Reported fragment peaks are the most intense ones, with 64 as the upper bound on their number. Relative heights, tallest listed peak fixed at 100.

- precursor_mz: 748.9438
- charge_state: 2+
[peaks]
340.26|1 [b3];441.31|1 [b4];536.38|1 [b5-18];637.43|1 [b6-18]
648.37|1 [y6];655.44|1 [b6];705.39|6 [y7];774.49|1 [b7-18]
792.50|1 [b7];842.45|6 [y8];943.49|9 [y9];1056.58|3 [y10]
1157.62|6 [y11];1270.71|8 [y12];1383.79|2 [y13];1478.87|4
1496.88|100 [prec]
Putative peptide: LILTLTHGSVVSTR
Confidence: firm, 99%
Mods: none | Elemental formula: C66H117N19O20 | Calculated monoisotopic mass: 1495.8722 Da | Precursor error: +0.5 ppm | Intensity explained: 97% | From protein: Fatty acid-binding protein, heart (Fabp3, P11404) | Location: 114-127 | Neutral mass: 1495.873 Da | Residues whose order the peaks leave open: S9-R14

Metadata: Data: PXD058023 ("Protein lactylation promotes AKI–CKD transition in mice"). In terms of species, the sample is from Mus musculus. Sample details: material: kidney. Digestion of the proteins employed trypsin. Recorded on timsTOF Pro. The software merged each recognised isotope cluster into one peak at charge 1.